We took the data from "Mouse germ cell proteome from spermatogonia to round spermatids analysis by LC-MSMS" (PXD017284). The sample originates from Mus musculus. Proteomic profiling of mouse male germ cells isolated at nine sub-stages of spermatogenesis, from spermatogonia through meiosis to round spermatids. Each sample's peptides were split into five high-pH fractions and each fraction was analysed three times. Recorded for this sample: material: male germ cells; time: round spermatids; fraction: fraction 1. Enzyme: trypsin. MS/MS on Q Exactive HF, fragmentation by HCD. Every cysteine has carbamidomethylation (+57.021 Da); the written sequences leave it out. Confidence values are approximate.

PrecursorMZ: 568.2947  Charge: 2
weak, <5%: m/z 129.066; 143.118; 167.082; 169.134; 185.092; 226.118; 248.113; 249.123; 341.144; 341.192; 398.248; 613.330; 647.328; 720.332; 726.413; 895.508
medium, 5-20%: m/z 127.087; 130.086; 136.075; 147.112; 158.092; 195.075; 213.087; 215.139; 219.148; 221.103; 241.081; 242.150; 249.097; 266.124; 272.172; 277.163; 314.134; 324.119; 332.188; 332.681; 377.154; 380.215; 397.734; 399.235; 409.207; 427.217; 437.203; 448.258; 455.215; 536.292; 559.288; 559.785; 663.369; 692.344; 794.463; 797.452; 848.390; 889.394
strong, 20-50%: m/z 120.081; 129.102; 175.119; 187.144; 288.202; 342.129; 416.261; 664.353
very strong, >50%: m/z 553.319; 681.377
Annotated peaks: y_1 +R = 175.119; y_2 +L = 288.202; y_3 +Q = 416.261; y_4 +H = 553.319; y_4^2+ = 277.163; y_5 +Q = 681.377; y_5^2+ = 341.192; y_6 +I = 794.463; y_6^2+ = 397.734; y_7 +T = 895.508; y_7^2+ = 448.258; b_2 +(-17.03)-QE = 241.081; b_3 +T = 342.129; b_4 +I = 455.215; b_6 +QH = 720.332; b_7 +Q = 848.390; y_1-NH3 = 158.092; y_3-H2O = 398.248; y_3-NH3 = 399.235; y_4-NH3 = 536.292; y_5-NH3 = 664.353; y_5-NH3^2+ = 332.681; b_3-H2O = 324.119; b_4-H2O = 437.203; a_2 = 213.087; a_3 = 314.134; a_4 = 427.217; prec-H2O^2+ = 559.288; prec-NH3^2+ = 559.785; internal TI-CO = 187.144; internal TI = 215.139; internal IQ = 242.150; internal QH = 266.124
Putative IDs:
- (-17.03)-QETIQHQLR, probability 99%
PTMs: cyclisation to pyroglutamate on the N-terminus | Calculated mass: 1134.5782 Da | Backbone bonds with an ion: 7 of 8 | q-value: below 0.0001 | Protein match: Intraflagellar transport protein 81 homolog (Ift81, O35594) | Location: 439-447